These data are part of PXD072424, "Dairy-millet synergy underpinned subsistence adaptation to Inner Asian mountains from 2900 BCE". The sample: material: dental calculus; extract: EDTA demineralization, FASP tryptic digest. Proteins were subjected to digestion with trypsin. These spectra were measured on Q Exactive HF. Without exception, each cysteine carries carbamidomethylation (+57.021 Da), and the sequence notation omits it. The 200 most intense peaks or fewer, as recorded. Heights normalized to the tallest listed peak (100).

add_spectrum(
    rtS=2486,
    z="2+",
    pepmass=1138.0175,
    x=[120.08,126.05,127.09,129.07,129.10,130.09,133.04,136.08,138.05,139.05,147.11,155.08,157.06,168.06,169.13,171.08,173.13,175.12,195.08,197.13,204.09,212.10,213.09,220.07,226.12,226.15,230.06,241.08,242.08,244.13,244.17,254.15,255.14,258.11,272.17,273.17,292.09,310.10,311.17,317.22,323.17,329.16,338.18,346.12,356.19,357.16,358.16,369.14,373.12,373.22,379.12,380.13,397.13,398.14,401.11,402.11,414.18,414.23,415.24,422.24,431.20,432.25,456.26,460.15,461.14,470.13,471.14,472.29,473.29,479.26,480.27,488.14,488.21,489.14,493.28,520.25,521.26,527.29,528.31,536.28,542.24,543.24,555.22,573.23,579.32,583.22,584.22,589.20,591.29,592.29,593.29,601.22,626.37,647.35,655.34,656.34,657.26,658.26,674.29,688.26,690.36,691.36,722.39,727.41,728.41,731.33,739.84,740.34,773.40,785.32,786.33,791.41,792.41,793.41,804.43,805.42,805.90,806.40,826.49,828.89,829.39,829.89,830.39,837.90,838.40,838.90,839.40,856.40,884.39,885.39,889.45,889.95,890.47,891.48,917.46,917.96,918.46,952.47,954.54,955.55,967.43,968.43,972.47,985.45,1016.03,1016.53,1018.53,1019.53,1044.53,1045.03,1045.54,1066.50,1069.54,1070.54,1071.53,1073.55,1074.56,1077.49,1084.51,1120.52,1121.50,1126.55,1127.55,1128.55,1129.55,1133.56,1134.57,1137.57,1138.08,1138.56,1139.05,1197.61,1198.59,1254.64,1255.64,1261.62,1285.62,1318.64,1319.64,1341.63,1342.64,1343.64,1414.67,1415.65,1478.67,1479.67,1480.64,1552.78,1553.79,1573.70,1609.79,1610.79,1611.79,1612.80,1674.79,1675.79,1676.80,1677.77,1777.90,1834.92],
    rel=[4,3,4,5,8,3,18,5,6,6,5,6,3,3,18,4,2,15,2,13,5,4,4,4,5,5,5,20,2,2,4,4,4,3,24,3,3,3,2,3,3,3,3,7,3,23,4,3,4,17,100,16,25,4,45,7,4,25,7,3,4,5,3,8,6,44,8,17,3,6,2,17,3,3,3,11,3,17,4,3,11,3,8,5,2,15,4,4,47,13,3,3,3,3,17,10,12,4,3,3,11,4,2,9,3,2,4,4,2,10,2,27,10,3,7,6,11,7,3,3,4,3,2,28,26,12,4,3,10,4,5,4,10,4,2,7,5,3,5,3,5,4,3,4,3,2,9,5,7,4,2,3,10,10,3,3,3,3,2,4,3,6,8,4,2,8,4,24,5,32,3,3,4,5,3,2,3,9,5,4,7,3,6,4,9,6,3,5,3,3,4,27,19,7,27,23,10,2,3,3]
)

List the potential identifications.
(-17.03)-QECSIPVCGQDQVTVAM(+15.99)TPR
Reliability: 99%

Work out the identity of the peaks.
immonium C(cam)	133.04
y1+	175.12
a2+	213.09
b2+	241.08
b2+ isotope	242.08
y2-NH3+	255.14
y2+	272.17
y2+ isotope	273.17
internal CGQ	346.12
y3-NH3+	356.19
internal PVC	357.16
internal PVC isotope	358.16
a3+	373.12
y3+	373.22
b3+	401.11
b3+ isotope	402.11
y4-CH4SO+	456.26
a4+	460.15
internal CGQD	461.14
b4-H2O+	470.13
b4-H2O+ isotope	471.14
b4+	488.14
b4+ isotope	489.14
y4+	520.25
y4+ isotope	521.26
y5-CH4SO+	527.29
internal PVCGQ	542.24
internal PVCGQ isotope	543.24
a5+	573.23
b5-H2O+	583.22
b5-H2O+ isotope	584.22
y5+	591.29
y5+ isotope	592.29
y5+ 2nd isotope	593.29
b5+	601.22
y6+	690.36
y6+ isotope	691.36
y7-CH4SO+	727.41
y7-CH4SO+ isotope	728.41
y13-NH3++	731.33
y13++	739.84
y13++ isotope	740.34
y7-H2O+	773.40
y7+	791.41
y7+ isotope	792.41
y7+ 2nd isotope	793.41
y15-CH4SO++	805.90
y15-CH4SO++ isotope	806.40
y15-H2O++	828.89
y15-NH3++	829.39
y15-NH3++ isotope	829.89
y15-NH3++ 2nd isotope	830.39
y15++	837.90
y15++ isotope	838.40
y15++ 2nd isotope	838.90
y15++ 3rd isotope	839.40
y8+	890.47
y8+ isotope	891.48
y9-CH4SO+	954.54
y9+	1018.53
y9+ isotope	1019.53
y10+	1133.56
y10+ isotope	1134.57
y12-CH4SO+	1254.64
y12-CH4SO+ isotope	1255.64
y11+	1261.62
y12+	1318.64
y12+ isotope	1319.64
y13-CH4SO+	1414.67
y13+	1478.67
y13+ isotope	1479.67
y15-CH4SO+	1610.79
y15-CH4SO+ isotope	1611.79
y15-CH4SO+ 2nd isotope	1612.80
y15+	1674.79
y15+ isotope	1675.79
y15+ 2nd isotope	1676.80

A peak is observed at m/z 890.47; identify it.
The annotation at m/z 890.47 is y8+, which stands for the last 8 residues (VTVAMTPR), charge 1+.

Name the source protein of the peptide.
Prothrombin (F2, P00734), residues 179 to 198.

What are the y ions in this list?
y1, y2, y3, y4, y5, y6, y7, y8, y9, y10, y11, y12, y13 and y15.